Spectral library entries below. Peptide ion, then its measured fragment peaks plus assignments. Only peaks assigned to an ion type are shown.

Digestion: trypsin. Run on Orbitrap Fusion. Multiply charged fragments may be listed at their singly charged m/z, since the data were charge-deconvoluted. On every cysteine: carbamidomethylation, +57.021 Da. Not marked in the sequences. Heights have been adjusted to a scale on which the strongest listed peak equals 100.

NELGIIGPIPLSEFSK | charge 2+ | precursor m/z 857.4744
216.097 24 a2
244.093 95 b2
357.176 33 b3
414.199 72 b4
427.218 20 int PLSE
597.296 20 y5
807.426 100 y7
1017.546 19 y9
1074.576 83 y10
1187.649 31 y11
Confidence: 0.99